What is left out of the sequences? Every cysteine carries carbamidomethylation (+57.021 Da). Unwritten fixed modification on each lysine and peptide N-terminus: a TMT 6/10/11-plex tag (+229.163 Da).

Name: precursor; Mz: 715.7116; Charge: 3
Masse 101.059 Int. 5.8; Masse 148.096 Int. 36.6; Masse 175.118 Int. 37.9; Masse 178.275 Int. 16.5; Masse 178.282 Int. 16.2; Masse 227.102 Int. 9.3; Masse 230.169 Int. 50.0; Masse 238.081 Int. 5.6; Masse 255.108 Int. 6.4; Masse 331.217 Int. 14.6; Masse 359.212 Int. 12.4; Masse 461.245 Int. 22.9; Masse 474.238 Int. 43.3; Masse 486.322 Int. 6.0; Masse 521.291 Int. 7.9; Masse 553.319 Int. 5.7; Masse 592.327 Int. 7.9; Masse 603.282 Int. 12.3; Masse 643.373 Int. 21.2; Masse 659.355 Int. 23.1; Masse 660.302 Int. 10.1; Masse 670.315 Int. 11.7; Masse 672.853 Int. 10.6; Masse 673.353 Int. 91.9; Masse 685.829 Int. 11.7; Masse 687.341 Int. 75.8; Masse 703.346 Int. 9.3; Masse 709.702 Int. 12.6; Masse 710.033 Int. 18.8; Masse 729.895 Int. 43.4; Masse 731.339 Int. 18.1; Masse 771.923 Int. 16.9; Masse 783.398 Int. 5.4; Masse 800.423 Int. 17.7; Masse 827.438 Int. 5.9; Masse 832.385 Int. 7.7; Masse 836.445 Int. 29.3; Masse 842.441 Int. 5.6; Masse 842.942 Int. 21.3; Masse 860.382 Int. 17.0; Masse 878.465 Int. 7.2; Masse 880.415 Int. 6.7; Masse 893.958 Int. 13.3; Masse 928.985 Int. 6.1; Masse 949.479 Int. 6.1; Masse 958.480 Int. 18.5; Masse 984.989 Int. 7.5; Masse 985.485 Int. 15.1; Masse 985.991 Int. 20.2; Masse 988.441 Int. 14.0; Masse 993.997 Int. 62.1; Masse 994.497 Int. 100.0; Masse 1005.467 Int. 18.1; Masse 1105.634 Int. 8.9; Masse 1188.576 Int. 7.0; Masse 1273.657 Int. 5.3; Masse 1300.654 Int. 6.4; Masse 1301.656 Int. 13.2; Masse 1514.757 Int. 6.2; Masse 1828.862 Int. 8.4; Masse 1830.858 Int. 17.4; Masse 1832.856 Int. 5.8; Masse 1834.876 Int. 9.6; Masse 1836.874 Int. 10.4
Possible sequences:
1. EDEGAEQKIPEATNR: very strong
Modified residues: only the fixed ones
Calculated monoisotopic mass: 2144.1115 Da
Mass error: +0.7 ppm
Explained intensity: 57%
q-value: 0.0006
Peptide ends: one end was not made by the enzyme
Marked peaks:
y1 175.118
internal PE 227.102
intact tag 230.169
a1 331.217
b1 359.212
y4 461.245
b2 474.238
internal QK 486.322
b3 603.282
y9²⁺ 643.373
b4 660.302
y6-NH3 670.315
b8²⁺ 673.353
y6 687.341
a5 703.346
parent-H2O³⁺ 709.702
parent-NH3³⁺ 710.033
b9²⁺ 729.895
b5 731.339
y12²⁺ 771.923
y7-NH3 783.398
y7 800.423
y13-H2O²⁺ 827.438
a6 832.385
y13²⁺ 836.445
b11²⁺ 842.942
b6 860.382
b12²⁺ 878.465
y14²⁺ 893.958
b13²⁺ 928.985
b7 988.441

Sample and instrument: The study's record names Canis lupus familiaris and Angiostrongylus vasorum. Experimental condition: material: serum; health: healthy; tmt channels: Angiostrongylus vasorum ESP-treated and PBS control, 5 dogs each; extract: post-polymer N-terminal peptides (TAILS). Proteins were proteolysed with trypsin. Spectra were recorded on Orbitrap Fusion Lumos using HCD fragmentation.